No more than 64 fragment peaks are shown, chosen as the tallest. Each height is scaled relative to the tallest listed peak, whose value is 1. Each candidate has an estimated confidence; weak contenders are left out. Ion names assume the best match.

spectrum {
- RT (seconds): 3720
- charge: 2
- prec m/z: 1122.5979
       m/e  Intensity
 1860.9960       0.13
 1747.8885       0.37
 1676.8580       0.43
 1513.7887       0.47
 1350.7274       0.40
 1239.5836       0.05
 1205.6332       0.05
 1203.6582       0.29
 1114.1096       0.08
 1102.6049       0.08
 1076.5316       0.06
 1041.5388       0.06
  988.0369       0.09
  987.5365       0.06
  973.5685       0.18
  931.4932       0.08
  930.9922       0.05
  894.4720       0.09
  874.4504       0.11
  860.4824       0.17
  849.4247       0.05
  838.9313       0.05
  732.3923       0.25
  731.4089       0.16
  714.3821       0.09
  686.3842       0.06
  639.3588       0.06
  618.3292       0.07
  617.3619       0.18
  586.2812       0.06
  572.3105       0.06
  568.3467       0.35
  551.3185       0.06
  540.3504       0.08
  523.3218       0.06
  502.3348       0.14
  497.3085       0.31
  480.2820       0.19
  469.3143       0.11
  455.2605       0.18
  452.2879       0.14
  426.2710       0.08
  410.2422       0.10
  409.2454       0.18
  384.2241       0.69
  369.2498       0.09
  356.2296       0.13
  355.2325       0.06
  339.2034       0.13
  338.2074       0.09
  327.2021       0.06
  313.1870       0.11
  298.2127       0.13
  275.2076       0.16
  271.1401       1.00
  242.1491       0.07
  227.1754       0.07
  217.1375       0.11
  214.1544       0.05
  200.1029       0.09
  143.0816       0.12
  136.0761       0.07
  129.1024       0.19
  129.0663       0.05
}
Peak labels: 275.2076 y2 +KK, 502.3348 y4 +QV, 617.3619 y5 +D, 732.3923 y6 +D, 860.4824 y7 +K, 973.5685 y8 +L, 1102.6049 y9 +E, 1203.6582 y10 +T, 1350.7274 y11 +F, 1513.7887 y12 +Y, 1676.8580 y13 +Y, 838.9313 y13(2+), 1747.8885 y14 +A, 874.4504 y14(2+), 930.9922 y15(2+) +L, 987.5365 y16(2+) +L, 143.0816 b2 +AA, 271.1401 b3 +Q, 384.2241 b4 +L, 497.3085 b5 +L, 568.3467 b6 +A, 731.4089 b7 +Y, 894.4720 b8 +Y, 1041.5388 b9 +F, 129.1024 y1-H2O, 480.2820 b5-NH3, 551.3185 b6-NH3, 714.3821 b7-NH3, 356.2296 a4, 469.3143 a5, 540.3504 a6, 200.1029 internal AQ, 214.1544 internal QL-CO, 227.1754 internal LL, 242.1491 internal QL, 298.2127 internal LLA, 313.1870 internal AQL, 355.2325 internal QLL, 426.2710 internal AQLL, 136.0761 Y immonium, 931.4932 y15(2+) M+1, 988.0369 y16(2+) M+1
Shortlist:
* AAQLLAYYFTELKDDQVKK, 99%
Modified residues: none
Chemical formula: C104H162N24O31
Monoisotopic mass: 2243.1838 Da
Precursor mass error: -1.1 ppm
Protein match: Hexokinase-1 (HK1, P19367)
Protein positions: 3-21

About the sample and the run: The sample originates from Homo sapiens. Fragmentation technique: HCD.